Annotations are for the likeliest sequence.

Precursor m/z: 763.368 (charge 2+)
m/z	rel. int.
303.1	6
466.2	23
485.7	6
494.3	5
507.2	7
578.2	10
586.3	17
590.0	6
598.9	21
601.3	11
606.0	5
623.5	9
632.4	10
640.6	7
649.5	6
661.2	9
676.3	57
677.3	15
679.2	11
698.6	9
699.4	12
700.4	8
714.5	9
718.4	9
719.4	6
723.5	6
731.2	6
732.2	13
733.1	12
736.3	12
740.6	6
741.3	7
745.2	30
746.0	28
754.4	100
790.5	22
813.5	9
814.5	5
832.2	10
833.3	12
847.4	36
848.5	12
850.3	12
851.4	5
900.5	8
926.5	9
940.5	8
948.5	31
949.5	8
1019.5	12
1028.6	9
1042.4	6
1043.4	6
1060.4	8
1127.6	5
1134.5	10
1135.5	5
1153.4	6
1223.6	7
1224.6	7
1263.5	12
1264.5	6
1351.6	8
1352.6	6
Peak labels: y_2 +QR 303.1, y_3 +Y 466.2, y_5 +PL 676.3, y_6 +N 790.5, y_7 +G 847.4, y_8 +T 948.5, y_9 +A 1019.5, y_10 +D 1134.5, y_11 +E 1263.5, y_11^2 632.4, b_4 507.2, b_5 +A 578.2, b_6 +T 679.2, b_7 +G 736.3, b_8 +N 850.3, b_10 +PL 1060.4, b_11 +Y 1223.6, b_12 +Q 1351.6, y_11-H2O^2 623.5, b_6-H2O 661.2, b_8-NH3 833.3, b_10-H2O 1042.4, precursor-H2O^2 754.4, y_5 isotope 677.3, y_7 isotope 848.5, b_8 isotope 851.4, y_8 isotope 949.5, y_10 isotope 1135.5, y_11 isotope 1264.5, b_12 isotope 1352.6
Putative peptide: YVEDATGNPLYQR (confidence 0.99)
Modifications: none | Share of listed intensity explained: 60% | Order not fixed by the main ion series: Y1-V2, P9-L10

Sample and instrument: The protein sample was treated with trypsin for digestion. Instrument: LTQ Orbitrap Velos; fragmentation: CID. MS2 resolution: low (0.5 m/z tolerance).